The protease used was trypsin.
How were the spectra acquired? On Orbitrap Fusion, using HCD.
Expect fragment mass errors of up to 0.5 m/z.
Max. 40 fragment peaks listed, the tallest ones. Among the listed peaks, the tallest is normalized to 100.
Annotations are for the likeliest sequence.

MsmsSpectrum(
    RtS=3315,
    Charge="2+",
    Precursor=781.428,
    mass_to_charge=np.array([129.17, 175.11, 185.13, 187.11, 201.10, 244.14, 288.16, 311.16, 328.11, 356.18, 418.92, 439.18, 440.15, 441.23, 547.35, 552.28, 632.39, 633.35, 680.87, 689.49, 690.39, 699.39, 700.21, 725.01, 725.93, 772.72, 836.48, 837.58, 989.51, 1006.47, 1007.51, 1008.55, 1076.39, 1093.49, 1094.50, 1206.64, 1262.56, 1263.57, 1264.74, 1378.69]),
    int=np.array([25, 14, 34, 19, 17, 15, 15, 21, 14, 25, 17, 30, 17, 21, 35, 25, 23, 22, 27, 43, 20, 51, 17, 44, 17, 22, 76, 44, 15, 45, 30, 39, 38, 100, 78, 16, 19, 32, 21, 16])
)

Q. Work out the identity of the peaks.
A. y1 = 175.11 | y3 = 439.18 | y4 = 552.28 | y5 = 699.39 | y6 = 836.48 | y8 = 1006.47 | y9 = 1093.49 | y9^2+ = 547.35 | y10 = 1206.64 | y11 = 1263.57 | y11^2+ = 632.39 | y12^2+ = 689.49 | y13^2+ = 725.01 | b2 = 185.13 | b4 = 356.18 | y8-NH3 = 989.51 | a4 = 328.11 | a5 = 441.23 | parent-H2O^2+ = 772.72 | y5 isotope = 700.21 | y6 isotope = 837.58 | y8 isotope = 1007.51 | y9 isotope = 1094.50 | y11 isotope = 1264.74

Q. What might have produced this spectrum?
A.
#1 IANGLSGIHFIYTR (almost certain)